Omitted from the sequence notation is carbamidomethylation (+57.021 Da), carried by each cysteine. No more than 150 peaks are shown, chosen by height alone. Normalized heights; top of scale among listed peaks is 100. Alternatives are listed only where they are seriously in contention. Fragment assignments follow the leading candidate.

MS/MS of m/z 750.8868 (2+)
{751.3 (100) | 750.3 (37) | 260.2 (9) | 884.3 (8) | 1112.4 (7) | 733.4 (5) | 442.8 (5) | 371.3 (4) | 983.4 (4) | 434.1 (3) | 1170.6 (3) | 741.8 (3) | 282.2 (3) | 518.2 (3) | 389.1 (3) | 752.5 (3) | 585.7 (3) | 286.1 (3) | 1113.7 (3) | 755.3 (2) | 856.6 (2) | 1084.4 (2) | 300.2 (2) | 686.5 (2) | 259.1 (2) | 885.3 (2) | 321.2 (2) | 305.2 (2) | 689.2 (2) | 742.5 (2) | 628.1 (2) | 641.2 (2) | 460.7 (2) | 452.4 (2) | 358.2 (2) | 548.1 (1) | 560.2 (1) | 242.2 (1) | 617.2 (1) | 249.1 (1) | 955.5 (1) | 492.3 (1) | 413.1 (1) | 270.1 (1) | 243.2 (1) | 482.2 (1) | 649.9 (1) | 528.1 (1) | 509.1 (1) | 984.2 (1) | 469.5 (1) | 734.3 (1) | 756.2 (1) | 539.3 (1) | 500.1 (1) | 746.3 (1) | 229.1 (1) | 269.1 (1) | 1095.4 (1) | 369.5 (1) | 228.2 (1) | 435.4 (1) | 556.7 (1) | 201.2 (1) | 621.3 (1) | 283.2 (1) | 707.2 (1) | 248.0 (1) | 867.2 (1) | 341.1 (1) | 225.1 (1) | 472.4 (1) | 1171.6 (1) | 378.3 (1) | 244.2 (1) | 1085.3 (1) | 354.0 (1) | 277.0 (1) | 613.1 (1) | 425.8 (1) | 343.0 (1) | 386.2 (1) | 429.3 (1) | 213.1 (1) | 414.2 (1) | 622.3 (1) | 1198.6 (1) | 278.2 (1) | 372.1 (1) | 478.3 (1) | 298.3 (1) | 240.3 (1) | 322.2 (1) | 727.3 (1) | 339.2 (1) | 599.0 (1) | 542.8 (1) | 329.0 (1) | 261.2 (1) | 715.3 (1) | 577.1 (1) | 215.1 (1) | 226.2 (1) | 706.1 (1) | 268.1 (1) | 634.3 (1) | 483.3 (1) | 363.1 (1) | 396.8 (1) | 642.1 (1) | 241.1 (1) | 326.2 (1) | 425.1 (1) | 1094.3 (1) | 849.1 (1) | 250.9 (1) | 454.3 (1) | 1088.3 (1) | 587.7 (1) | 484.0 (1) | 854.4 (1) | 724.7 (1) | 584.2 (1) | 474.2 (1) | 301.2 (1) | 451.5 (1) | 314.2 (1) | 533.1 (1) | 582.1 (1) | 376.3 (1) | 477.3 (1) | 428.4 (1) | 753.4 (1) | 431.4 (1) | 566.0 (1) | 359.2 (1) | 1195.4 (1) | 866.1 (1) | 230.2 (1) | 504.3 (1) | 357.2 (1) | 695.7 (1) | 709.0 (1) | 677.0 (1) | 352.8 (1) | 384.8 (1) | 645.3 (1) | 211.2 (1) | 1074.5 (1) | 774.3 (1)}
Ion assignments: y2 +LK (260.2), y3 +E (389.1), y4 +E (518.2), y5 +V (617.2), y6 +E (746.3), y11(2+) (686.5), b2 +ER (286.1), b4 +QN (528.1), b5 +L (641.2), b6 +N (755.3), b7 +E (884.3), b7(2+) (442.8), b8 +V (983.4), b9 +E (1112.4), y2-H2O (242.2), b2-H2O (268.1), b2-NH3 (269.1), b9-H2O (1094.3), a6 (727.3), precursor-H2O(2+) (741.8), b5 13C (642.1), b6 13C (756.2), b7 13C (885.3), b8 13C (984.2)
Candidate: ERQNLNEVEELK
Confidence in the match: 99%
Alternative assignments: none found
Formula: C62H105N19O24
Precursor error: +0.7 ppm
Intensity explained: 19%
Backbone bonds with an ion: 9 of 11
Source protein: Ribosome maturation factor RimM (rimM, O31740)
Protein positions: 71-82
Protein's organism: Bacillus subtilis
Neutral mass: 1499.759 Da

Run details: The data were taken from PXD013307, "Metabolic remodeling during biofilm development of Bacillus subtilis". Sample origin: Bacillus subtilis subsp. subtilis NCIB 3610 = ATCC 6051 = DSM 10. Sample details: strain: NCIB 3610; material: pellicle biofilm cells; time: 28 h. Enzyme used for proteolysis: trypsin. The method of fragmentation was HCD. Fragment tolerance: 0.5 m/z.